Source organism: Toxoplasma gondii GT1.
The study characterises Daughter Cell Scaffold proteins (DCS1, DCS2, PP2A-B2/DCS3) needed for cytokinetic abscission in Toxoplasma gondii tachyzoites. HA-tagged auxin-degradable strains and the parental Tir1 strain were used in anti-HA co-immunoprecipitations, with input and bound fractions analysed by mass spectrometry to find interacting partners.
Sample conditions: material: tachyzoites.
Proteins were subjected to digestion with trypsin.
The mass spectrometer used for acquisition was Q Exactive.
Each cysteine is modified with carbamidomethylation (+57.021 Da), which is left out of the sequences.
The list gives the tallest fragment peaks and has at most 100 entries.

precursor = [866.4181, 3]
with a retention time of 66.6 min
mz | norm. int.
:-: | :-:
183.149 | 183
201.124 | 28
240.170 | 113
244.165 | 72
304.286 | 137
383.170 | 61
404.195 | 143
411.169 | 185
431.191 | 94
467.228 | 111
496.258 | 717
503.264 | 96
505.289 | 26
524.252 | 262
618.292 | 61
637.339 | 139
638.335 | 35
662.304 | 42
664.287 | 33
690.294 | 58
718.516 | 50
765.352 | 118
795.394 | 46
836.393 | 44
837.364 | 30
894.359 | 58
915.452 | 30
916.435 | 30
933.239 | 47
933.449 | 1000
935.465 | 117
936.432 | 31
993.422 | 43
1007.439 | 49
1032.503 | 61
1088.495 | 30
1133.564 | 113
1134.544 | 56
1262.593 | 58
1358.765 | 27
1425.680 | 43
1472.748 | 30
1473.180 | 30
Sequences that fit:
1. CLGPILGTSCLYETVPAFDVCPK [confident, 99%]
Calculated mass: 2596.2376 Da
Error: -2.0 ppm
Matched intensity: 43%
Bonds covered: 10 of 22
Order taken from the database: C1-L11, T14-V15, P22-K23
Assignments: 244.165 is y2, 404.195 is y3, 503.264 is y4, 618.292 is y5, 765.352 is y6, 836.393 is y7, 933.449 is y8, 467.228 is y8++, 1133.564 is y10, 1262.593 is y11, 1425.680 is y12, 201.124 is internal TV, 431.191 is internal PAFD, 690.294 is internal PAFDVC